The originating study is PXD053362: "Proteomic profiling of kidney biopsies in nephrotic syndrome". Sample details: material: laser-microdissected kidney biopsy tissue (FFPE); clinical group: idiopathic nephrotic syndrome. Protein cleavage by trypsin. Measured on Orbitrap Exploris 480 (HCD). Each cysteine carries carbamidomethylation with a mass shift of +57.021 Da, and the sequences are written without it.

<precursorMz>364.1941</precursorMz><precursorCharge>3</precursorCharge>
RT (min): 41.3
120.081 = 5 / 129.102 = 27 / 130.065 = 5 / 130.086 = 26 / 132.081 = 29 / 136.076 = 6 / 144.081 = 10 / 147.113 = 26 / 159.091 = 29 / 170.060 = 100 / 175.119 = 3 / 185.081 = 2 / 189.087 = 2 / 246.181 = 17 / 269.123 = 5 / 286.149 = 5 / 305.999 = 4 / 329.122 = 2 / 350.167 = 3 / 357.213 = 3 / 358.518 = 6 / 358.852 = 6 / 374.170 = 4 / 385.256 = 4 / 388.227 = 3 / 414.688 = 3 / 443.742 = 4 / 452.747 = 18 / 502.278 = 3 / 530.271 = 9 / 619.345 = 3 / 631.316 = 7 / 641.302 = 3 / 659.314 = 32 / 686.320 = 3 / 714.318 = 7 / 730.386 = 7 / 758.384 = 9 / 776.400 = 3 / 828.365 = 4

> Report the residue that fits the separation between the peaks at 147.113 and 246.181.
The difference is 99.068, which corresponds to valine (V), residue mass 99.068.

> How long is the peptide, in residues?
8 residues in total.

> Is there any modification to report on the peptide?
No, none to report.

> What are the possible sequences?
- WERPFEVK | almost certain

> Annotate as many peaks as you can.
* 159.091 = imm(W)
* 129.102 = y1-H2O
* 147.113 = y1
* 130.086 = y1-NH3
* 452.747 = y7++
* 246.181 = y2
* 530.271 = internal ERPF
* 358.852 = p-NH3+++ 13C
* 358.518 = p-NH3+++
* 120.081 = imm(F)
* 828.365 = b6-NH3
* 443.742 = y7-H2O++
* 374.170 = internal PFE
* 414.688 = b6-NH3++
* 619.345 = y5
* 350.167 = b5-NH3++
* 388.227 = y6++
* 357.213 = y3-H2O